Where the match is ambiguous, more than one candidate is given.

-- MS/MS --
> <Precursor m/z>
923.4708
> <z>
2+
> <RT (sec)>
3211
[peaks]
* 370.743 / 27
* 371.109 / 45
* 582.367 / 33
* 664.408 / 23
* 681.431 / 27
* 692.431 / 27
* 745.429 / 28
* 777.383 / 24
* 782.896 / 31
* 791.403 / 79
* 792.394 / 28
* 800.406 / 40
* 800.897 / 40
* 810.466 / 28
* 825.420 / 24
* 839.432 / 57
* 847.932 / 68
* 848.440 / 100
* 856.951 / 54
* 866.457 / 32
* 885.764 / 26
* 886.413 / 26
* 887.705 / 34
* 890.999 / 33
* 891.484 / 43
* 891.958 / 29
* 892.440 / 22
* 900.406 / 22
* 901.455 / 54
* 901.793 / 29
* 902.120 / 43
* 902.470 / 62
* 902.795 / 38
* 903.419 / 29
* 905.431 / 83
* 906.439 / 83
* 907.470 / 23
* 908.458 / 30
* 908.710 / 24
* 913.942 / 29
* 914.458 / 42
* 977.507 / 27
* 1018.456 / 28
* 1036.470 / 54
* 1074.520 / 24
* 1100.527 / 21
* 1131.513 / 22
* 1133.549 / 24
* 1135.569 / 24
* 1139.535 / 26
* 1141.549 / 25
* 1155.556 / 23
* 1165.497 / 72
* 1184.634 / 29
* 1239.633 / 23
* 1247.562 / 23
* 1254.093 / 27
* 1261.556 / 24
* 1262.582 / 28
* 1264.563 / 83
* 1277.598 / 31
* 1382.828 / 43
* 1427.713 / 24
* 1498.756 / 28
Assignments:
m/z 848.44: b15-NH3++
m/z 906.44: y8 13C
m/z 905.43: y8
m/z 1264.56: y11
m/z 791.40: b14-H2O++
m/z 1165.50: y10
m/z 847.93: b15-H2O++
m/z 856.95: b15++
m/z 1036.47: y9
m/z 914.46: p-H2O++
m/z 800.41: b14++
m/z 582.37: b5
m/z 1184.63: b10
m/z 1498.76: b13
m/z 1018.46: y9-H2O
m/z 810.47: b7
m/z 681.43: b6
m/z 1427.71: b12
m/z 1247.56: y11-NH3
m/z 664.41: b6-NH3
Possible peptides:
* LQLNIVEMKDENATLD	99%
Mods: none; Formula: C78H132N20O29S; Monoisotopic mass: 1844.9190 Da; Matched intensity: 43%; Bond coverage: 9 of 15; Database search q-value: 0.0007; From protein: N(G),N(G)-dimethylarginine dimethylaminohydrolase 1 (DDAH1, O94760); Protein's organism: Homo sapiens; Peptide ends: one end was not made by the enzyme

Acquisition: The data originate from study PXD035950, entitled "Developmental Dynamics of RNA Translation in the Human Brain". The origin of the sample is Homo sapiens. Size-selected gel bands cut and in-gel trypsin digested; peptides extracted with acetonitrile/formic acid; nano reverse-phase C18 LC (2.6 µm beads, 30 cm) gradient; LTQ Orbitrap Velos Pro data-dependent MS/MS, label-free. Conditions of this sample: material: cerebral cortex; time: adult. Peptides were produced with trypsin as the protease. Mass spectrometer: LTQ Orbitrap Velos. Fragmentation method: CID.